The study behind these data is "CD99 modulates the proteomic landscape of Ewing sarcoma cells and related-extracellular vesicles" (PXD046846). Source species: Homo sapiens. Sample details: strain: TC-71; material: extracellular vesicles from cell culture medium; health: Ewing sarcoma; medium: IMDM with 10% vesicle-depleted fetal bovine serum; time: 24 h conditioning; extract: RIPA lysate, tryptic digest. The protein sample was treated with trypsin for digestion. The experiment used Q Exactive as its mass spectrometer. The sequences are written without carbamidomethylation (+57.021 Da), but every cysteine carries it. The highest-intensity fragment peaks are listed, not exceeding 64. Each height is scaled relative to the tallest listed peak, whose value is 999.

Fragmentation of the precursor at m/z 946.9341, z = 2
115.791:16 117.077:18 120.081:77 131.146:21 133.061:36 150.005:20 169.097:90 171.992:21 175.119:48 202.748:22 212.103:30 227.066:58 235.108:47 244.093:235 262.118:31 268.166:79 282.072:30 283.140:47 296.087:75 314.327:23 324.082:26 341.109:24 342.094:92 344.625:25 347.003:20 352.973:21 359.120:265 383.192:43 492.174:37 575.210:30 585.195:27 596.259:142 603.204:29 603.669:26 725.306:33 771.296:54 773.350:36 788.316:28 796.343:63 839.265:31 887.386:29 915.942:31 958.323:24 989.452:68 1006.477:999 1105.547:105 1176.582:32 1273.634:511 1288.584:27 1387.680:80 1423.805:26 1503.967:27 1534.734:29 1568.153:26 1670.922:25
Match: DQDFNPAVPLAENFCR
Chance of being right: 99%
Mods: only the fixed ones
Chemical formula: C82H121N23O27S
Monoisotopic mass: 1891.8523 Da
Precursor mass error: +0.7 ppm
Intensity explained: 80%
Source protein: Prothrombin (F2, P00735)
Organism: Bos taurus
Measured neutral mass: 1891.854 Da
Order not shown by the fragments: D1-Q2, P9-L10, N13-C15
Annotation:
  120.081 immonium F
  169.097 PA internal
  175.119 y1
  212.103 NP internal
  227.066 b2-NH3
  244.093 b2
  262.118 FN internal
  268.166 PAV internal
  283.140 NPA internal
  341.109 b3-H2O
  342.094 b3-NH3
  359.120 b3
  596.259 y4
  603.204 b5-NH3
  725.306 y5
  771.296 b7-NH3
  788.316 b7
  796.343 y6
  887.386 b8
  989.452 y8-NH3
  1006.477 y8
  1105.547 y9
  1176.582 y10
  1273.634 y11
  1387.680 y12
  1534.734 y13